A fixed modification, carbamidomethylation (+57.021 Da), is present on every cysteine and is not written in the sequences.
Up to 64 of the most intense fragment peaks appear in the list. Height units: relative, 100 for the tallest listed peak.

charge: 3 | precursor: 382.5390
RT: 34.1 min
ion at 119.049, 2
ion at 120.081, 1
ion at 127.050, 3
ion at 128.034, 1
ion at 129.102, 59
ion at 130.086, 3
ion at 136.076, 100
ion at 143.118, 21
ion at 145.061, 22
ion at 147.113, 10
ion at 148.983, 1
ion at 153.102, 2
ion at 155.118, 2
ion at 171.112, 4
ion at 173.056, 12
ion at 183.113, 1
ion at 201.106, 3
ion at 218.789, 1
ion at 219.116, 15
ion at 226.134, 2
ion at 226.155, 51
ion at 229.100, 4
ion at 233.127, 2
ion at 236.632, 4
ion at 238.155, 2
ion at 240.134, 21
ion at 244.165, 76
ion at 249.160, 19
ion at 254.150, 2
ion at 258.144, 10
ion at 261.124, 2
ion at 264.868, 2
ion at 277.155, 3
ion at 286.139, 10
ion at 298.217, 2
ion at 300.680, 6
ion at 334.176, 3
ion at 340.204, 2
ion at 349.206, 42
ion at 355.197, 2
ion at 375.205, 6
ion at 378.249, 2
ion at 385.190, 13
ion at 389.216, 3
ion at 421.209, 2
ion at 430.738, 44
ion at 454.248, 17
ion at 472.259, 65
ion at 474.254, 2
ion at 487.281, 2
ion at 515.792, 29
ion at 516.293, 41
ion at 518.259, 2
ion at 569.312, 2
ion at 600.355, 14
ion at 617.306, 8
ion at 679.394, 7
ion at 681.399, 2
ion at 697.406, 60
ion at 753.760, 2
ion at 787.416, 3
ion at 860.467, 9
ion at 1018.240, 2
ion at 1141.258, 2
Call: N[+0.9840]GLYPKPMPK [99%]
Chemical formula: C53H84N12O14S | Calculated mass: 1144.5951 Da | Precursor mass error: +0.1 ppm | Matched intensity: 82% | Backbone bonds with an ion: 9 of 9 | Species: Homo sapiens
Ion assignments: Imm-Y = 136.08 | y(2) = 244.17 | y(4) = 472.26 | y(6) = 697.41 | y(1)-H2O = 129.10 | y(2)-H2O = 226.16 | y(7)++ = 430.74 | y(6)++ = 349.21 | y(9)++ = 515.79 | a(2) = 145.06 | internal GL-CO = 143.12 | internal LY-CO = 249.16 | y(4)-H2O = 454.25 | y(5) = 600.36 | b(2) = 173.06 | a(3) = 258.14 | y(1) = 147.11 | b(3) = 286.14 | y(7) = 860.47 | y(5)++ = 300.68 | y(3) = 375.21 | y(4)++ = 236.63 | internal GL = 171.11 | internal PM = 229.10 | internal PM-CO = 201.11 | internal YPK = 389.22 | y(1)-NH3 = 130.09 | internal GLY = 334.18 | internal LY = 277.16 | internal YP = 261.12 | internal YP-CO = 233.13 | y(8)++ = 487.28

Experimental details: The sample comes from Homo sapiens. The proteins underwent trypsin digestion. Fragmentation type: HCD.